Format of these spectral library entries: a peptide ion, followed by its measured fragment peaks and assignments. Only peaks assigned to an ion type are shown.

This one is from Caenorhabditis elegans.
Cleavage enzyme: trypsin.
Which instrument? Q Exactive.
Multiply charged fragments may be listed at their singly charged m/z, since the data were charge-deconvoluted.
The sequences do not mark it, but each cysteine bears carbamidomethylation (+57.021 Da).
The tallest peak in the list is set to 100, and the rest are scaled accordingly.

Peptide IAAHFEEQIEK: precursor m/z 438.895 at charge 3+
147.11 84 y1
157.13 47 a2
209.10 11 AH internal
258.14 19 y2-H2O
276.16 23 y2
280.14 25 AAH internal
389.24 6 y3
775.39 10 y6
922.45 43 y7
1059.51 100 y8
1201.58 45 y10
Assignment confidence: secure

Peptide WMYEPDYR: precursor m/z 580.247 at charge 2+
159.09 52 immonium W
175.12 17 y1
213.09 3 PD internal
290.13 23 a2
318.13 5 b2
321.15 2 y2-NH3
338.18 100 y2
533.23 2 y4-NH3
550.26 41 y4
661.29 2 y5-H2O
679.30 4 y5
842.37 70 y6
973.41 29 y7
Assignment confidence: secure

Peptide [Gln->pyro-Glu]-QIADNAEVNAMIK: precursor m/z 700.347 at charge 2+
147.11 32 y1
187.07 18 AD internal
197.13 25 a2
225.12 10 b2
230.08 17 DN internal
260.20 21 y2
296.16 15 b3
301.12 26 ADN internal
372.15 4 ADNA internal
391.24 19 y3
411.19 16 b4
462.27 4 y4
508.21 4 b5-NH3
525.23 6 b5
576.32 51 y5
596.27 66 b6
675.38 64 y6
804.43 100 y7
875.47 42 y8
989.51 23 y9
1009.45 11 b10
1087.51 5 y10-NH3
Assignment confidence: secure